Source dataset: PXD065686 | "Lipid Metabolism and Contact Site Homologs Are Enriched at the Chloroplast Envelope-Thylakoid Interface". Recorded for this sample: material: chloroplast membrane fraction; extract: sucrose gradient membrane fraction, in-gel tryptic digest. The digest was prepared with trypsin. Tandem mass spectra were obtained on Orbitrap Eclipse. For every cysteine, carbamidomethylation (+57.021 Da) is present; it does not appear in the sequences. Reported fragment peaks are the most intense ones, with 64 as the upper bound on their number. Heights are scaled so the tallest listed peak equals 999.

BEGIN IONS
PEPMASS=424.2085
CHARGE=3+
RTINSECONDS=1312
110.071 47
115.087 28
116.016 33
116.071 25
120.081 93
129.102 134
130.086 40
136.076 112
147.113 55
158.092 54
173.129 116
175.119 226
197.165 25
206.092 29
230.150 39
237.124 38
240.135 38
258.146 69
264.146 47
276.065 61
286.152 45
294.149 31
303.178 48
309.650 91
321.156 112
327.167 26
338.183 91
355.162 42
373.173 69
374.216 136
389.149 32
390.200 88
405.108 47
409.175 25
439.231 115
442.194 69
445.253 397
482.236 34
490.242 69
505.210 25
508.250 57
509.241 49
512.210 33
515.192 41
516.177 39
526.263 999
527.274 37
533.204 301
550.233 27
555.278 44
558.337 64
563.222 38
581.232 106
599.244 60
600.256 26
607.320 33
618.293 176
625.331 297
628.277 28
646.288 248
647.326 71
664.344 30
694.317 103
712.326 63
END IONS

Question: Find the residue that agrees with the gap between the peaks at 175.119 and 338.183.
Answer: The gap comes to 163.064. The residue that fits is tyrosine (Y), residue mass 163.063.

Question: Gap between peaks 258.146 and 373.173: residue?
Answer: With a residue mass of 115.027, aspartate (D) matches the gap of 115.027.

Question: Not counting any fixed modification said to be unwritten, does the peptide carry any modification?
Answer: No, none to report.

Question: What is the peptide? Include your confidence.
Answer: KEDCIVSTYR (0.99)

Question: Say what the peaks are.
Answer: y4+ (526.263) | b4+ (533.204) | y5+ (625.331) | b5+ (646.288) | y1+ (175.119) | a5+ (618.293) | y3+ (439.231) | Y immonium (136.076) | y2-NH3+ (321.156) | y2+ (338.183) | b3+ (373.173) | b2+ (258.146) | internal DC (276.065) | y4-H2O+ (508.250) | y1-NH3+ (158.092) | y4-NH3+ (509.241) | internal EDC (405.108) | b3-H2O+ (355.162) | b4-H2O+ (515.192) | b4-NH3+ (516.177) | a2+ (230.150) | b2-H2O+ (240.135) | y5-H2O+ (607.320) | internal DCI (389.149) | b5-H2O+ (628.277) | a4+ (505.210)
Apparently also in the isolation window: DATHSSLIAAQR, 3+, precursor 423.89. Ions: y2+ (303.178) | y3+ (374.216) | y4+ (445.253) | b5+ (512.210) | y5+ (558.337) | b6+ (599.244) | b7+ (712.326)